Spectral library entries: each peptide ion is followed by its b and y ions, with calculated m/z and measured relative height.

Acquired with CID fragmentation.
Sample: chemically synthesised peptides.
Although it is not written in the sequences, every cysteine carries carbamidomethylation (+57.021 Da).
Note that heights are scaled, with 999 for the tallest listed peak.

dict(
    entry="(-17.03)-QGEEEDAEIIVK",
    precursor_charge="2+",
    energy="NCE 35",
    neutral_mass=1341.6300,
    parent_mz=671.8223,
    ions=[(246.18, 460, "y2"), (298.10, 190, "b3"), (359.27, 699, "y3"), (394.23, 90, "y7 2+"), (427.15, 849, "b4"), (458.75, 70, "y8 2+"), (472.35, 689, "y4"), (523.27, 280, "y9 2+"), (556.19, 559, "b5"), (587.80, 170, "y10 2+"), (601.39, 569, "y5"), (616.31, 170, "y11 2+"), (742.25, 320, "b7"), (787.46, 999, "y7"), (871.30, 699, "b8"), (916.50, 330, "y8"), (984.38, 599, "b9"), (1045.54, 60, "y9"), (1097.46, 839, "b10"), (1196.53, 859, "b11")]
)

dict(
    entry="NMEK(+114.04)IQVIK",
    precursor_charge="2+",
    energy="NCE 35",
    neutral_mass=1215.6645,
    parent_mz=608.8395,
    ions=[(244.17, 10, "y4 2+"), (246.09, 30, "b2"), (260.20, 20, "y2"), (359.27, 50, "y3"), (375.13, 30, "b3"), (421.78, 10, "y6 2+"), (479.24, 10, "b7 2+"), (486.30, 50, "y7 2+"), (487.32, 90, "y4"), (535.79, 40, "b8 2+"), (551.82, 230, "y8 2+"), (600.41, 999, "y5"), (617.27, 10, "b4"), (730.36, 50, "b5"), (842.55, 70, "y6"), (858.41, 30, "b6"), (957.48, 50, "b7"), (971.59, 100, "y7"), (1070.57, 70, "b8")]
)

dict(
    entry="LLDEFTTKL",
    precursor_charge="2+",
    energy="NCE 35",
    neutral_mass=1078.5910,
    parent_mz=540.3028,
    ions=[(227.18, 360, "b2"), (260.20, 30, "y2"), (305.18, 10, "y5 2+"), (342.20, 120, "b3"), (361.24, 60, "y3"), (427.22, 40, "y7 2+"), (462.29, 579, "y4"), (471.24, 150, "b4"), (474.76, 480, "b8 2+"), (609.36, 100, "y5"), (618.31, 310, "b5"), (719.36, 60, "b6"), (738.40, 90, "y6"), (820.41, 230, "b7"), (853.43, 999, "y7"), (948.50, 330, "b8"), (966.51, 90, "y8")]
)

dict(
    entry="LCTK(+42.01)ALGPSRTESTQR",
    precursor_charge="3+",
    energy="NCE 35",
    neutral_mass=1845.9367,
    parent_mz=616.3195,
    ions=[(246.13, 10, "y4 2+"), (274.12, 70, "b2"), (375.17, 10, "b3"), (439.23, 10, "y7 2+"), (491.26, 40, "y4"), (531.27, 160, "y9 2+"), (545.28, 10, "b4"), (559.78, 440, "y10 2+"), (651.84, 240, "y12 2+"), (678.85, 10, "b12 2+"), (721.35, 10, "y6"), (729.40, 50, "b6"), (736.89, 170, "y13 2+"), (786.42, 20, "b7"), (787.42, 999, "y14 2+"), (867.43, 100, "y15 2+")]
)

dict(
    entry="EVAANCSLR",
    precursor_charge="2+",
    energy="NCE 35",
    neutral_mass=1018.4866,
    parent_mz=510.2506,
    ions=[(175.12, 90, "y1"), (229.12, 180, "b2"), (288.20, 90, "y2"), (300.16, 30, "b3"), (325.16, 210, "y5 2+"), (360.68, 180, "y6 2+"), (371.19, 80, "b4"), (375.24, 270, "y3"), (396.20, 719, "y7 2+"), (445.73, 30, "y8 2+"), (485.24, 80, "b5"), (535.27, 470, "y4"), (645.27, 30, "b6"), (649.31, 999, "y5"), (720.35, 270, "y6"), (791.38, 440, "y7"), (845.38, 10, "b8")]
)

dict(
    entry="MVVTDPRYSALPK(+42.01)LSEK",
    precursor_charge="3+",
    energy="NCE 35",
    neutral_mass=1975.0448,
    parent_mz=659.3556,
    ions=[(231.12, 60, "b2"), (330.18, 40, "b3"), (372.22, 30, "y6 2+"), (400.21, 10, "b7 2+"), (428.76, 20, "y7 2+"), (431.23, 20, "b4"), (525.26, 10, "b9 2+"), (546.26, 160, "b5"), (560.78, 30, "b10 2+"), (617.32, 70, "b11 2+"), (643.31, 20, "b6"), (646.38, 20, "y5"), (715.90, 559, "y12 2+"), (743.43, 110, "y6"), (773.42, 70, "y13 2+"), (823.94, 240, "y14 2+"), (873.48, 999, "y15 2+"), (915.48, 10, "b16 2+"), (923.01, 90, "y16 2+"), (1120.55, 10, "b10"), (1233.63, 10, "b11")]
)

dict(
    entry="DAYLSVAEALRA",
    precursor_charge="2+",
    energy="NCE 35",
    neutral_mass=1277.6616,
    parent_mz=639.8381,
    ions=[(246.16, 80, "y2"), (350.13, 40, "b3"), (359.24, 40, "y3"), (430.28, 50, "y4"), (463.22, 50, "b4"), (546.81, 80, "y10 2+"), (550.25, 90, "b5"), (559.32, 180, "y5"), (582.32, 50, "y11 2+"), (595.31, 999, "b11 2+"), (630.36, 300, "y6"), (649.32, 20, "b6"), (720.36, 50, "b7"), (729.43, 40, "y7"), (816.46, 80, "y8"), (849.40, 40, "b8"), (920.44, 50, "b9"), (929.54, 40, "y9"), (1033.52, 150, "b10"), (1092.60, 20, "y10")]
)

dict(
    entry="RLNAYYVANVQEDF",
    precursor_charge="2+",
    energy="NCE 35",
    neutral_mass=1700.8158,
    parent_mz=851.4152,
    ions=[(281.11, 40, "y2"), (384.24, 30, "b3"), (410.16, 70, "y3"), (455.27, 70, "b4"), (476.26, 20, "b8 2+"), (533.28, 10, "b9 2+"), (538.21, 380, "y4"), (582.81, 140, "b10 2+"), (618.34, 380, "b5"), (637.28, 160, "y5"), (646.84, 70, "b11 2+"), (711.36, 519, "b12 2+"), (751.33, 330, "y6"), (768.88, 619, "b13 2+"), (781.40, 500, "b6"), (822.36, 619, "y7"), (880.47, 999, "b7"), (921.43, 340, "y8"), (951.50, 559, "b8"), (1065.55, 340, "b9"), (1084.49, 240, "y9"), (1164.62, 889, "b10"), (1247.56, 50, "y10"), (1292.67, 300, "b11"), (1318.59, 20, "y11"), (1421.72, 50, "b12")]
)